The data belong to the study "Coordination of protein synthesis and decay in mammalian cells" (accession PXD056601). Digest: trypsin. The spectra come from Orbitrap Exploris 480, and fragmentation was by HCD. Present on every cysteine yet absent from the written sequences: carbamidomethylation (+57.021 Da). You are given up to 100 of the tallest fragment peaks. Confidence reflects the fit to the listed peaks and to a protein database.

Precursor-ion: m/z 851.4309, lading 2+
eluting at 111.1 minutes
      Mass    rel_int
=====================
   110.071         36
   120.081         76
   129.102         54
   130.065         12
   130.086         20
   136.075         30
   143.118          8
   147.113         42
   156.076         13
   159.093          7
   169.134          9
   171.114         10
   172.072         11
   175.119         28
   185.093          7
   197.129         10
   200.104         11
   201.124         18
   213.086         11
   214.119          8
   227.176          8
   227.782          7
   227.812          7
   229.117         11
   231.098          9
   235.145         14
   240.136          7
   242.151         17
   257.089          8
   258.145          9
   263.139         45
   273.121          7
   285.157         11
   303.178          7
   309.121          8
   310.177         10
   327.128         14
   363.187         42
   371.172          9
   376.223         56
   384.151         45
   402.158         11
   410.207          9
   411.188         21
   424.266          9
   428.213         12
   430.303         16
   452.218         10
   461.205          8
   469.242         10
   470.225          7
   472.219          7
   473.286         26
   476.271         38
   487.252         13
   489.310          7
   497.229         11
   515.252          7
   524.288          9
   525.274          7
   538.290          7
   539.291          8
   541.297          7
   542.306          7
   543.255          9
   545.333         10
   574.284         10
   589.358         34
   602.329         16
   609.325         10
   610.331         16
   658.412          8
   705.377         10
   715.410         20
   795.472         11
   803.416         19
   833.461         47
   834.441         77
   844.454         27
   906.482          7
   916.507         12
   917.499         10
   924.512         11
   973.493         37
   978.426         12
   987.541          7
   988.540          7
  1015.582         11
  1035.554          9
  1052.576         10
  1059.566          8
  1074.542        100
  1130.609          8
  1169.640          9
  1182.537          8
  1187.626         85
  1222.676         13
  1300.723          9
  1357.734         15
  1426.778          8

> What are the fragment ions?
175.119 is y1, 213.086 is b2-H2O, 231.098 is b2, 273.121 is int TNG, 285.157 is int NGL, 303.178 is y2, 327.128 is b3-H2O, 384.151 is b4-H2O, 402.158 is b4, 428.213 is int EGLQ, 473.286 is y4, 487.252 is y8 2+, 515.252 is b5, 602.329 is y5, 715.410 is y6, 844.454 is y7, 973.493 is y8, 1074.542 is y9, 1187.626 is y10, 1300.723 is y11, 1357.734 is y12

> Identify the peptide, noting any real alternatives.
ETNGLLTEELEGLQR
Match confidence: 0.90